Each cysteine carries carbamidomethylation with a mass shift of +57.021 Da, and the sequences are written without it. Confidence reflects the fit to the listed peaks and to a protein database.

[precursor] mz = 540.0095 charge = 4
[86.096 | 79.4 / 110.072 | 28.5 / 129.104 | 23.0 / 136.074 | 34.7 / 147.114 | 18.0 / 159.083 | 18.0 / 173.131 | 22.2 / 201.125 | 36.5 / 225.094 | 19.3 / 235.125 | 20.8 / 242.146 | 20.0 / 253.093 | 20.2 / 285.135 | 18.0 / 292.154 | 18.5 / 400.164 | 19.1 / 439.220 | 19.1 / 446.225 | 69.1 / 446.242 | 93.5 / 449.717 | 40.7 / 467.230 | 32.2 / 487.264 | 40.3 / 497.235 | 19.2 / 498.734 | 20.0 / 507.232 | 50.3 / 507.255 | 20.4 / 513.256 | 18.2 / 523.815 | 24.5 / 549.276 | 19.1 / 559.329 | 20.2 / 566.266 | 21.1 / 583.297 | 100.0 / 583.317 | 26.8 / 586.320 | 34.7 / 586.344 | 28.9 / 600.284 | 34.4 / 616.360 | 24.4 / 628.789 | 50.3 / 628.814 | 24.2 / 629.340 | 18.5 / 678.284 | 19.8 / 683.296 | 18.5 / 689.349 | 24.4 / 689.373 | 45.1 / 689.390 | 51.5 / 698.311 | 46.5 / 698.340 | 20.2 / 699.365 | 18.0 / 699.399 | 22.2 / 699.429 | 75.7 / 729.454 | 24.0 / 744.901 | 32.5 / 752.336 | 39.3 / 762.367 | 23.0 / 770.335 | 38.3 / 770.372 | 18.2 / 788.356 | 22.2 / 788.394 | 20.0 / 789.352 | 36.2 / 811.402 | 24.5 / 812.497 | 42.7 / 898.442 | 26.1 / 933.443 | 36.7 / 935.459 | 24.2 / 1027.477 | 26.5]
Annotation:
446.242 y4
583.297 y5 +H
292.154 y5++
698.311 y6 +D
811.402 y7 +L
898.442 y8 +S
449.717 y8++
507.232 y9++ +D
600.284 y11++ +SV
628.789 y12++ +G
467.230 b4
788.356 b7 +FSS
566.266 y5-NH3
770.335 b7-H2O
1027.477 b10-H2O
86.096 imm(L/I)
110.072 imm(H)
Proposed peptide: TLDHFSSLGSVDSLDHPSSR
Match probability: 99%
Mods: none
Elemental formula: C91H141N27O34
Theoretical neutral mass: 2156.0134 Da
Share of listed intensity explained: 36%
From protein: Protein Shroom2 (SHROOM2, Q13796)
Residues: 168-187
Taxon: Homo sapiens
Neutral mass: 2156.009 Da
Order not fixed by the main ion series: T1-H4, F5-S7, S10-V11, P17-R20

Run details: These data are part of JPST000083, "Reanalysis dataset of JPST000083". The sample under study is from Homo sapiens. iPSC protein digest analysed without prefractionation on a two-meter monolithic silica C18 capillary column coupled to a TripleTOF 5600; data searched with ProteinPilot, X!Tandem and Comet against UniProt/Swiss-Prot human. The sample: strain: 414C2 induced pluripotent stem cell line; material: cells. Digestion: trypsin. MS instrument: TripleTOF 5600.